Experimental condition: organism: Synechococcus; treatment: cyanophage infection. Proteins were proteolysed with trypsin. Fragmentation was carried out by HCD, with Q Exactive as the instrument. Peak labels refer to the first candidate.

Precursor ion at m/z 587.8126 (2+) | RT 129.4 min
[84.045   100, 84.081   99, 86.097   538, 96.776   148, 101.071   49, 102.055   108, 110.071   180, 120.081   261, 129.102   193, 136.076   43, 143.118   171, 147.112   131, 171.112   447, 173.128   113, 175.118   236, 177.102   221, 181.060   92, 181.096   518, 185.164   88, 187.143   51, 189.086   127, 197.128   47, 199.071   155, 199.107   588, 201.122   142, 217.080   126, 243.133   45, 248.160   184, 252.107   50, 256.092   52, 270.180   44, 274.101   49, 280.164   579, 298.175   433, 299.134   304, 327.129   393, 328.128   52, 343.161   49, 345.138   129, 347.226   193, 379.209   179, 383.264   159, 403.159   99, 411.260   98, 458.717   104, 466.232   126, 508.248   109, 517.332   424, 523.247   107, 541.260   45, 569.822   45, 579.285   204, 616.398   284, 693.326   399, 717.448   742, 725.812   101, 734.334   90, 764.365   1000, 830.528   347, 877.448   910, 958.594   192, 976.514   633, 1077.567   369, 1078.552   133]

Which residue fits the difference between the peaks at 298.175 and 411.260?
Gap 113.085: leucine or isoleucine (L/I), residue mass 113.084.

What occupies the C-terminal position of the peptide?
Arginine (R).

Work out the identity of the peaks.
764.37 (y(7)); 877.45 (y(8)); 976.51 (y(9)); 199.11 (b(2)); 280.16 (b(3)-H2O); 86.10 (imm(L/I)); 181.10 (b(2)-H2O); 171.11 (a(2)); 298.18 (b(3)); 693.33 (y(6)); 1077.57 (y(10)); 120.08 (imm(F)); 175.12 (y(1)); 579.29 (y(5)); 379.21 (y(3)); 383.26 (a(4)); 201.12 (internal TV); 173.13 (internal TV-CO); 508.25 (y(4)); 102.06 (imm(E)); 84.05 (imm(E-H2O)); 411.26 (b(4)); 270.18 (a(3))

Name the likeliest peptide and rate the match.
#1 PTVIANAEGFR, 0.99